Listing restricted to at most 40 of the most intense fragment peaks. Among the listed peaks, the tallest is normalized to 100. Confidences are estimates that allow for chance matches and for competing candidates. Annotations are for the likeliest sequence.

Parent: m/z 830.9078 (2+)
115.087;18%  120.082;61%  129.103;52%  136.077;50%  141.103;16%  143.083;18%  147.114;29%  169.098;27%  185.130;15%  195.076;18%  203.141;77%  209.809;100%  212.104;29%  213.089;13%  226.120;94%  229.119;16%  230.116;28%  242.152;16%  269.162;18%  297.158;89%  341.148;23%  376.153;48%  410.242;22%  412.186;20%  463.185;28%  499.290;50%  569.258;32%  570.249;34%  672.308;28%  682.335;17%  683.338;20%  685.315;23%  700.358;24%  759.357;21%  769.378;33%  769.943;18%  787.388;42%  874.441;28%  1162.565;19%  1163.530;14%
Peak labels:
* 203.14 = y2 +LA
* 499.29 = y6
* 874.44 = y9 +PYD
* 230.12 = b2 +QT
* 700.36 = b6
* 787.39 = b7 +S
* 185.13 = y2-H2O
* 212.10 = b2-H2O
* 213.09 = b2-NH3
* 341.15 = b3-H2O
* 569.26 = b5-H2O
* 570.25 = b5-NH3
* 683.34 = b6-NH3
* 769.38 = b7-H2O
* 226.12 = internal-PAG
* 242.15 = internal-GAL
* 297.16 = internal-PAGA
* 376.15 = internal-PYD
* 410.24 = internal-PAGAL
* 463.19 = internal-SPYD
* 136.08 = Y immonium
Ranking:
1. QTELDLSPYDPAGALA | good, 90%
Mods: none; Chemical formula: C73H113N17O27; Calculated monoisotopic mass: 1659.7992 Da; Precursor mass error: +1.1 ppm; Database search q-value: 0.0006; Order not fixed by the main ion series: Q1-T2, E3-L6, P8-D10, P11-A14, L15-A16

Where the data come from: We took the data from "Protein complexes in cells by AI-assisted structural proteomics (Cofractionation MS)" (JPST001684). The specimen is from Bacillus subtilis subsp. subtilis str. 168. Recorded for this sample: strain: 168. Cleaved with trypsin. Mass spectrometer: Q Exactive.